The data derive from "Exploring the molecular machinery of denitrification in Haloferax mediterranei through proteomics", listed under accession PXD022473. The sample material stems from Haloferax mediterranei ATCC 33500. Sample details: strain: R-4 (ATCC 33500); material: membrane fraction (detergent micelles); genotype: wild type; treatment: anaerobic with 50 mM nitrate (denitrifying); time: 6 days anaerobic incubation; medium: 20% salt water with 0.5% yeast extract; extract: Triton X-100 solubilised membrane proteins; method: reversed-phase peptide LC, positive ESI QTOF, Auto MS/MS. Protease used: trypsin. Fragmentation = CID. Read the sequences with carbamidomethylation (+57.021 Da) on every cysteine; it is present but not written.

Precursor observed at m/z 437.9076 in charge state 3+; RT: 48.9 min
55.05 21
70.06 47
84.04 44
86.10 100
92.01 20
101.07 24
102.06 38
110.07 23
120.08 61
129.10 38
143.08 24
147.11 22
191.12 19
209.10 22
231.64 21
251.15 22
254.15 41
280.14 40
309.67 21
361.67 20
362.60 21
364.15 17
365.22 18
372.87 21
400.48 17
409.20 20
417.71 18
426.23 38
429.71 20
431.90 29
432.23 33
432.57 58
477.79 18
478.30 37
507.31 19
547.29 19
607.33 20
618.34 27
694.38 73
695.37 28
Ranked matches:
1. AAHIPQSEFALK (prob. 0.90)
Precursor error: +2.0 ppm
Intensity explained: 59%
Organism: Haloferax mediterranei
Observed mass: 1310.701 Da
Stretches of unproven order: I4-Q6, S7-E8, F9-L11
Fragment matches:
55.05 21 unknown
70.06 47 immonium P
84.04 44 unknown
86.10 100 immonium L/I
92.01 20 unknown
101.07 24 immonium Q
102.06 38 immonium E
110.07 23 immonium H
120.08 61 immonium F
129.10 38 y1-H2O
143.08 24 b2
147.11 22 y1
191.12 19 unknown
209.10 22 unknown
231.64 21 unknown
251.15 22 HI internal
254.15 41 unknown
280.14 40 b3
309.67 21 b6 2+
361.67 20 unknown
362.60 21 unknown
364.15 17 SEF internal
365.22 18 unknown
372.87 21 unknown
400.48 17 unknown
409.20 20 b8-NH3 2+
417.71 18 b8 2+
426.23 38 unknown
429.71 20 unknown
431.90 29 prec-H2O 3+
432.23 33 prec-NH3 3+
432.57 58 unknown
477.79 18 unknown
478.30 37 y4
507.31 19 unknown
547.29 19 unknown
607.33 20 unknown
618.34 27 b6
694.38 73 y6
695.37 28 unknown